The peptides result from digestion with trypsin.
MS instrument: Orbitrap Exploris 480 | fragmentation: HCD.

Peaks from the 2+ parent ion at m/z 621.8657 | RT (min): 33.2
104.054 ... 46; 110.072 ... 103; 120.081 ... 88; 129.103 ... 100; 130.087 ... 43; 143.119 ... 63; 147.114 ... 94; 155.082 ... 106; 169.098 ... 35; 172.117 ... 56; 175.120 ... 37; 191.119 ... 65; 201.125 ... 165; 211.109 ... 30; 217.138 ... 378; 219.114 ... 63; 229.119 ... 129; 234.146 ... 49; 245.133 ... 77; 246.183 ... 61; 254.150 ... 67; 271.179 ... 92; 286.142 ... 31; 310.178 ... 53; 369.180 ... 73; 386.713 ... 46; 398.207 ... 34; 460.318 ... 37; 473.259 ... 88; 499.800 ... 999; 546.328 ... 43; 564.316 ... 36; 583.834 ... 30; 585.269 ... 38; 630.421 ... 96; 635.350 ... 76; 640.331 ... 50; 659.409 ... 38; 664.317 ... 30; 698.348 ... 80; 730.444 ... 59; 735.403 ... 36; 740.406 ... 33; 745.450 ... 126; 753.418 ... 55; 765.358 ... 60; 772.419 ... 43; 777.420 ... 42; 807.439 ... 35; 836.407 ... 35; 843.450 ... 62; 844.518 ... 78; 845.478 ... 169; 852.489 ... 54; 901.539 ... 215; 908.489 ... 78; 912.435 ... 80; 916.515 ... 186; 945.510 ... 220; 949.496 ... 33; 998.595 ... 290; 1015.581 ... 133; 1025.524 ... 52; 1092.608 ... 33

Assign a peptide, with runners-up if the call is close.
MLPGVDGLTIVK
ID confidence: near certain

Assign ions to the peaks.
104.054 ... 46 M immonium; 110.072 ... 103 none; 120.081 ... 88 none; 129.103 ... 100 y1-H2O; 130.087 ... 43 y1-NH3; 143.119 ... 63 none; 147.114 ... 94 y1; 155.082 ... 106 int(PG); 169.098 ... 35 none; 172.117 ... 56 none; 175.120 ... 37 none; 191.119 ... 65 none; 201.125 ... 165 none; 211.109 ... 30 none; 217.138 ... 378 a2; 219.114 ... 63 none; 229.119 ... 129 none; 234.146 ... 49 none; 245.133 ... 77 b2; 246.183 ... 61 y2; 254.150 ... 67 int(PGV); 271.179 ... 92 none; 286.142 ... 31 int(DGL); 310.178 ... 53 none; 369.180 ... 73 int(PGVD); 386.713 ... 46 none; 398.207 ... 34 none; 460.318 ... 37 y4; 473.259 ... 88 none; 499.800 ... 999 y10^2; 546.328 ... 43 none; 564.316 ... 36 none; 583.834 ... 30 none; 585.269 ... 38 none; 630.421 ... 96 y6; 635.350 ... 76 none; 640.331 ... 50 none; 659.409 ... 38 none; 664.317 ... 30 none; 698.348 ... 80 none; 730.444 ... 59 none; 735.403 ... 36 none; 740.406 ... 33 none; 745.450 ... 126 y7; 753.418 ... 55 none; 765.358 ... 60 none; 772.419 ... 43 none; 777.420 ... 42 none; 807.439 ... 35 none; 836.407 ... 35 none; 843.450 ... 62 none; 844.518 ... 78 y8; 845.478 ... 169 none; 852.489 ... 54 none; 901.539 ... 215 y9; 908.489 ... 78 none; 912.435 ... 80 none; 916.515 ... 186 none; 945.510 ... 220 none; 949.496 ... 33 none; 998.595 ... 290 y10; 1015.581 ... 133 none; 1025.524 ... 52 none; 1092.608 ... 33 none
Probable second peptide in the scan: SRPEDIPLLAHAFIER/3 at m/z 622.01, with y1 = 175.120; y4 = 564.316; b5 = 585.269; y5 = 635.350; b6 = 698.348; y6 = 772.419; y7 = 843.450; b8 = 908.489; b10 = 1092.608